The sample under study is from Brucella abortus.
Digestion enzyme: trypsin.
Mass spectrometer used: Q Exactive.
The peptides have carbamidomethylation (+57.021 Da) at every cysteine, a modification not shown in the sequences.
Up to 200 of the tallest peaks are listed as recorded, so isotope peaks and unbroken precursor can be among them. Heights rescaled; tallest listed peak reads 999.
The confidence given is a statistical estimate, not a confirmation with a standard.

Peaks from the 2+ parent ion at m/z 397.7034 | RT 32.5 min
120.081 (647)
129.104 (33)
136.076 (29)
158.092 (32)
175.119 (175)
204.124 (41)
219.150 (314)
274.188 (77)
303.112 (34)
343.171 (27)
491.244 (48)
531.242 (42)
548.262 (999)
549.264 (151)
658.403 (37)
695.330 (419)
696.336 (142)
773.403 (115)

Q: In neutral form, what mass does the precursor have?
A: Taking the proton mass 1.00728 off the m/z and then multiplying by 2 gives 793.392 Da.

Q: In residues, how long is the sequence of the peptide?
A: Length: 7 residues.

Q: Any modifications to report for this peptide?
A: None.

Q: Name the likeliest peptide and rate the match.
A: VFGMNAR - 99%

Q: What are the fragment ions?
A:
ion	m/z
y1	175.119
y4	491.244
y5	548.262
y6	695.330
y1-17	158.092
y3-17	343.171
b5-18	531.242
a2	219.150
int(GMN)	303.112
immonium F	120.081
y5+i	549.264
y6+i	696.336

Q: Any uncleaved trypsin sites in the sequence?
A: No site was missed.

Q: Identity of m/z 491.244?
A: Peak at m/z 491.244, assigned y4: the last 4 residues (MNAR), charge 1+.

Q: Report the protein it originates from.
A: Glycosyl transferase (BruAb1_0563, Q57EJ0), residues 338 to 344.